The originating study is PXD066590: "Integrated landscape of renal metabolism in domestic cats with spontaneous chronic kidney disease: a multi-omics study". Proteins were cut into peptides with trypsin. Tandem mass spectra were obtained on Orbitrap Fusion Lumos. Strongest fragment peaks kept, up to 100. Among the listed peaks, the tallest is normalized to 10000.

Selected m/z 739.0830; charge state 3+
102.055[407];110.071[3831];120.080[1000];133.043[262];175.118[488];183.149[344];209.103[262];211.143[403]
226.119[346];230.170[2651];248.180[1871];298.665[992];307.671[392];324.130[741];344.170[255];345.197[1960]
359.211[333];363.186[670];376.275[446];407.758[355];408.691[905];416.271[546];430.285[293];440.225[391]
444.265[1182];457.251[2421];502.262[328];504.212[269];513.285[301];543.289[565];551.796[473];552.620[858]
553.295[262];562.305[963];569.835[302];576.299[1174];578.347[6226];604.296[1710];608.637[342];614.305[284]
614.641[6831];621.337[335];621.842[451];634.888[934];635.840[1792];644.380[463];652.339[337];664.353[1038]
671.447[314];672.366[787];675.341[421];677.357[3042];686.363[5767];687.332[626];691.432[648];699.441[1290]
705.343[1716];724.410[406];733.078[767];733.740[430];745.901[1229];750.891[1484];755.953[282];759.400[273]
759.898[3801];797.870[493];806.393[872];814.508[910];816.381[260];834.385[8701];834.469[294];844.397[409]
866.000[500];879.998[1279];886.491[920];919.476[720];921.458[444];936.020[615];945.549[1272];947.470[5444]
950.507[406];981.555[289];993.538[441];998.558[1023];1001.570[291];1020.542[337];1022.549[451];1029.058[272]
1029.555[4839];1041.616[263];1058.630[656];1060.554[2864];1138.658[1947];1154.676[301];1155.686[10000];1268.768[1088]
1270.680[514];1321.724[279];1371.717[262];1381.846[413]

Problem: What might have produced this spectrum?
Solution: [TMT6plex]-DVC[Carbamidomethyl]TELLPLMK[TMT6plex]PQGR
Match confidence: very high, 99%
Runners-up: none

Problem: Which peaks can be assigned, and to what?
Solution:
175.118,y1
457.251,y4
814.508,y5
407.758,y5(2+)
945.549,y6
1058.630,y7
1155.686,y8
578.347,y8(2+)
1268.768,y9
634.888,y9(2+)
1381.846,y10
691.432,y10(2+)
755.953,y11(2+)
886.491,y13(2+)
936.020,y14(2+)
345.197,b1
444.265,b2
604.296,b3
705.343,b4
834.385,b5
947.470,b6
1060.554,b7
1270.680,b9
879.998,b11(2+)
440.225,y4-NH3
1041.616,y7-NH3
1138.658,y8-NH3
569.835,y8-NH3(2+)
687.332,b4-H2O
816.381,b5-H2O
416.271,a2
576.299,a3
806.393,a5
919.476,a6
733.078,prec-H2O(3+)
183.149,int. LP-CO
211.143,int. LP
226.119,int. PQ
504.212,int. C[Carbamidomethyl]TEL
699.441,int. PLMK[TMT6plex]
102.055,imm. E
133.043,imm. C(cam)
230.170,tag ion

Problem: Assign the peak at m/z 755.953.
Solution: m/z 755.953, ion y11(2+), the last 11 residues (ELLPLMKPQGR), charge 2+.